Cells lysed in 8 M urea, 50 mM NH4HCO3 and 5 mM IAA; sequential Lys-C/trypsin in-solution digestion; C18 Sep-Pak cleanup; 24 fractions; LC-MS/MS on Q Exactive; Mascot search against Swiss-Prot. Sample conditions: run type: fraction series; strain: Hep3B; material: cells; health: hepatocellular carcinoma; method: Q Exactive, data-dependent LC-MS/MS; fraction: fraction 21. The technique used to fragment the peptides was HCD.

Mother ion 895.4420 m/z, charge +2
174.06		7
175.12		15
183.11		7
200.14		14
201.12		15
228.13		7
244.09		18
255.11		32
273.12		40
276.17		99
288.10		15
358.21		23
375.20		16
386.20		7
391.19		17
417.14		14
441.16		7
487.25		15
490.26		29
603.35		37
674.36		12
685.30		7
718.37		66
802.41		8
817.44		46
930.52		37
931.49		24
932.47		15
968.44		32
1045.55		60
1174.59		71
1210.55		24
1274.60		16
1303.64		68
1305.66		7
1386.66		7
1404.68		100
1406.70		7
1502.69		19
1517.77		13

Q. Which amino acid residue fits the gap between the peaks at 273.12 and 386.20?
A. A gap of 113.08 fits leucine or isoleucine (L/I), residue mass 113.08.

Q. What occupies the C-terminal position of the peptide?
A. That is arginine (R).

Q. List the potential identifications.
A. GTNLTEEDLVDIVDTR
Reliability: almost certain

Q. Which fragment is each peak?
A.
* 175.12 = y1
* 276.17 = y2
* 391.19 = y3
* 490.26 = y4
* 603.35 = y5
* 718.37 = y6
* 817.44 = y7
* 930.52 = y8
* 1045.55 = y9
* 1174.59 = y10
* 1303.64 = y11
* 1404.68 = y12
* 1517.77 = y13
* 273.12 = b3
* 386.20 = b4
* 487.25 = b5
* 1386.66 = y12-18
* 255.11 = b3-18
* 358.21 = a4
* 200.14 = int. NL-28
* 228.13 = int. NL

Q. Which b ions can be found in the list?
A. b3, b4 and b5.

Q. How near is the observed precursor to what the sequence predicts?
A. theoretical_mz=895.4443; error=-2.6 ppm.